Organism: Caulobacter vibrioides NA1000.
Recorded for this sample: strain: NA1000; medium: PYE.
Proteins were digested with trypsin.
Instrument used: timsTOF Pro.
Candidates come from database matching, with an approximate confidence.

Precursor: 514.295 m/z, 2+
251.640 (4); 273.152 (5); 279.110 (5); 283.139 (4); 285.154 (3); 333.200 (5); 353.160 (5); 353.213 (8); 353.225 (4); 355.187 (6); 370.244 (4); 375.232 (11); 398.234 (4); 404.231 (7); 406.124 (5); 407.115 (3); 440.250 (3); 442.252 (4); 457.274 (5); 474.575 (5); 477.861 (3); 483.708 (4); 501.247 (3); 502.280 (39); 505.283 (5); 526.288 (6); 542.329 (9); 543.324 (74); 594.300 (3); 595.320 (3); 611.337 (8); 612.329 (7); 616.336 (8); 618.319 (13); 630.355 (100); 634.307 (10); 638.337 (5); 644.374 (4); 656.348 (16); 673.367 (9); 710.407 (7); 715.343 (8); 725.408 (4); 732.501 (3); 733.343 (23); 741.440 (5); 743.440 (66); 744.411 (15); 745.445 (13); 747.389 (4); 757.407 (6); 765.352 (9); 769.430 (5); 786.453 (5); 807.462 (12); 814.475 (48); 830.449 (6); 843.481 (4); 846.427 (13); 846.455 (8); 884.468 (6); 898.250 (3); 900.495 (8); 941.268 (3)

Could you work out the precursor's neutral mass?
1026.575 Da, i.e. (m/z − 1.00728) × 2.

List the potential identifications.
GGVALSPASIR (0.99)

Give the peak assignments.
285.154: b4; 370.244: a5; 375.232: y3; 398.234: b5; 457.274: y9^2+; 505.283: p-H2O^2+; 526.288: y5-NH3; 543.324: y5; 630.355: y6; 743.440: y7; 814.475: y8

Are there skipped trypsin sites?
Missed sites: 0.

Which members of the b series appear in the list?
b4 and b5.

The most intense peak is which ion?
Identity of m/z 630.355: y6 - the last 6 residues (SPASIR), charge 1+.

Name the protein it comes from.
Heat-inducible transcription repressor HrcA (hrcA, B8GXP3), residues 48 to 58.